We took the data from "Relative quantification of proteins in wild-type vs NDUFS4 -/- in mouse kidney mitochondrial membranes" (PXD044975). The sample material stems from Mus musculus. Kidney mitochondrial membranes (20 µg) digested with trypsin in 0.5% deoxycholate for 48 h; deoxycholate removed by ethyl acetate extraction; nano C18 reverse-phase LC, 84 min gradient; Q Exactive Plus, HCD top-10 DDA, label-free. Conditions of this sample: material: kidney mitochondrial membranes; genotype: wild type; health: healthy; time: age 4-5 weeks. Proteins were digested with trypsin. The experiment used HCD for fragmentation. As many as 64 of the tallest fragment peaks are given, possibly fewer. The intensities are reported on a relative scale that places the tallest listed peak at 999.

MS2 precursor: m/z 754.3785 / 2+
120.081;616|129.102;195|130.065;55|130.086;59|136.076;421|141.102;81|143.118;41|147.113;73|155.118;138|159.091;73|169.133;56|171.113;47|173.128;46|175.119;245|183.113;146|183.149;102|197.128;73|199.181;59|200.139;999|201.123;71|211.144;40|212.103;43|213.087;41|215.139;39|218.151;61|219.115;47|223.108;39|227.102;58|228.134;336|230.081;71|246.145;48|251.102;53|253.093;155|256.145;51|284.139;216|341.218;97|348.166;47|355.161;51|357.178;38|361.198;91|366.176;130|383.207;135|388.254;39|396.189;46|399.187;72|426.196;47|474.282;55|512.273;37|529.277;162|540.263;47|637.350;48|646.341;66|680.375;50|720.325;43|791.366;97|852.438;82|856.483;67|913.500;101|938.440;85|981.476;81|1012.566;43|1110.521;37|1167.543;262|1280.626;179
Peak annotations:
- 136.08: imm(Y)
- 143.12: internal LG-CO
- 159.09: imm(W)
- 171.11: internal LG
- 175.12: y1
- 200.14: a2
- 228.13: b2
- 341.22: b3
- 361.20: y2
- 474.28: y3
- 637.35: y4
- 852.44: y6
- 981.48: y7
- 1110.52: y8
- 1167.54: y9
- 1280.63: y10
Call: NILGEENTYLWR
P(correct): 0.99
PTMs: none | Theoretical neutral mass: 1506.7467 Da | Error: -2.8 ppm | Explained intensity: 43% | Taxon: Mus musculus | Peptide ends: one end was not made by the enzyme | Order not fixed by the main ion series: N1-I2, N7-T8